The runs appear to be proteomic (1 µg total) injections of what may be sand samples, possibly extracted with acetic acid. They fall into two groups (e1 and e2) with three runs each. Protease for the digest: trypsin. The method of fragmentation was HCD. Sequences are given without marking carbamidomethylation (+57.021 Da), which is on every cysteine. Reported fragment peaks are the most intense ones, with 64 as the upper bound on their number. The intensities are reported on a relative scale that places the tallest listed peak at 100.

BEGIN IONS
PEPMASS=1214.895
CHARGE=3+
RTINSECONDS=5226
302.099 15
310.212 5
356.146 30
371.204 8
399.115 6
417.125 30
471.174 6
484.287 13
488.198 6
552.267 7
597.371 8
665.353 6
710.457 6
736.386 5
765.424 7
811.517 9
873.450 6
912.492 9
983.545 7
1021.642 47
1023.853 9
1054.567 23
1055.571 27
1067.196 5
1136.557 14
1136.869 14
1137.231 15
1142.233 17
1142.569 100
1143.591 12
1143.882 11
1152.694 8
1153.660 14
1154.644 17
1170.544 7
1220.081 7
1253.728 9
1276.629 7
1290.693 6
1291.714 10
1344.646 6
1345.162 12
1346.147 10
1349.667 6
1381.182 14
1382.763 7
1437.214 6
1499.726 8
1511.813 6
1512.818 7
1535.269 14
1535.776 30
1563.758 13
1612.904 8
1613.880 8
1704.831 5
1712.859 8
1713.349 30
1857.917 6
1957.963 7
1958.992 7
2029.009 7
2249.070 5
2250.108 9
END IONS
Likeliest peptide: DSDDVGAGDQGIM(+15.99)FGYATDETEEAMPLTLLLSHK
Estimated confidence: uncertain, 55%
Alternative assignments: DSDDVGAGDQGIMFGYATDETEEAM(+15.99)PLTLLLSHK [outside chance, 5%]; none of these [uncertain, 40%]
Localization is not certain.
Ion assignments under the best match: y3 (371.204), y4 (484.287), y5 (597.371), y6 (710.457), y9 (1021.642), y10 (1152.694)